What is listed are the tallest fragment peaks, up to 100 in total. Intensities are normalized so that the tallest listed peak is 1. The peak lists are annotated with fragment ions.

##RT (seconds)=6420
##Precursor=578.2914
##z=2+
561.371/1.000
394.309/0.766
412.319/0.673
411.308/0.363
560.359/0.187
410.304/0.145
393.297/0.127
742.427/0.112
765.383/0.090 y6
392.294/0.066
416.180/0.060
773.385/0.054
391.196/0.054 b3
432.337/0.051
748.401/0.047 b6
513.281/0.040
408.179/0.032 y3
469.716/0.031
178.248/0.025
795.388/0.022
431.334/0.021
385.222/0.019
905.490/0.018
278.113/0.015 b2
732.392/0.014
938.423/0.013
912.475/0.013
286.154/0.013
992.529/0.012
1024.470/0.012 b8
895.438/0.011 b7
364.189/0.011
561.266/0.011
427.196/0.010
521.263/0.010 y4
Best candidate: NYLPFIM(ox)EL (confidence 0.90)
Modifications: oxidation on M7
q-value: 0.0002
Taxon: Homo sapiens
Neutral mass: 1154.568 Da
Residues whose order the peaks leave open: N1-Y2, P4-F5

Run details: Organism: Homo sapiens. Sample details: material: CD34-enriched hematopoietic progenitor cells from mobilized blood; clinical group: benign (no hematological malignancy); extract: HLA class I peptides (W6/32 immunoaffinity); method: nano-LC-MS/MS, Orbitrap Fusion Lumos, CID, positive. A protease was not used on the sample before the peptides were measured. Fragmentation used: CID.